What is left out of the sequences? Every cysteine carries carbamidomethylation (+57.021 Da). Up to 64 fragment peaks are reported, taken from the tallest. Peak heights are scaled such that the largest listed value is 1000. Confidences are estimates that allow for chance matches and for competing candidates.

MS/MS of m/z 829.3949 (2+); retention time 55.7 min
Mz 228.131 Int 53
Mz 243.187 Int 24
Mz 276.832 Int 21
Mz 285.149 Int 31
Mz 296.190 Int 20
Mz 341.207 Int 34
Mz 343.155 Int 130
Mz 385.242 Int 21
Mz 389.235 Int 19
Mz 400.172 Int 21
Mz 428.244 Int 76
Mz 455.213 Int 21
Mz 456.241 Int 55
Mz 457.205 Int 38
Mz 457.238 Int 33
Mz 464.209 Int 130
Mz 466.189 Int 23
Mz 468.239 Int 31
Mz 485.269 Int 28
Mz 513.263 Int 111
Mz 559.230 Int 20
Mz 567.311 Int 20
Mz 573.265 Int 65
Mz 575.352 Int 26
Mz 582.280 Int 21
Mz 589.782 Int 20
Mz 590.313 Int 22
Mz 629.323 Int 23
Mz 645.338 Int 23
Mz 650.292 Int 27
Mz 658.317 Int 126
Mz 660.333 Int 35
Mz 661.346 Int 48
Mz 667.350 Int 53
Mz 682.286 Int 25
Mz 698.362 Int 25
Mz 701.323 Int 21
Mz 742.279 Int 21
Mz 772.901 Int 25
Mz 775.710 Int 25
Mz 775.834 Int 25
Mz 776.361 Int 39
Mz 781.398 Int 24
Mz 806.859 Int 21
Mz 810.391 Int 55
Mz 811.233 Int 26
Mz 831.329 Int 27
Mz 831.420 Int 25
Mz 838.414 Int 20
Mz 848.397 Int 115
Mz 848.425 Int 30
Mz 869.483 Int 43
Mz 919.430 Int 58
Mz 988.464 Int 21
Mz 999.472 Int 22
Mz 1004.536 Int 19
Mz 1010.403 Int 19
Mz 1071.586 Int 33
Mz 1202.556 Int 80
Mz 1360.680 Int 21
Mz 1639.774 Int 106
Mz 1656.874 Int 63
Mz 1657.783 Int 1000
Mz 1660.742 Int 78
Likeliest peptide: GLGDIGPEAGMPVMEGK
Match probability: 99%
Close rivals: n/a
Chemical formula: C70H116N18O24S2
Calculated mass: 1656.7851 Da
Explained intensity: 60%
Observed mass: 1656.775 Da
Residues whose order the peaks leave open: G1-G3, P7-E8, G10-M11, P12-V13, M14-K17
Annotation:
464.209  y4
660.333  y6
848.397  y8
919.430  y9
573.265  y11^2+
1202.556  y12
658.317  y13^2+
228.131  b3
343.155  b4
456.241  b5
513.263  b6
810.391  b9
428.244  a5
485.269  a6
1657.783  precursor
457.205  internal PVME

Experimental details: Protein cleavage by trypsin.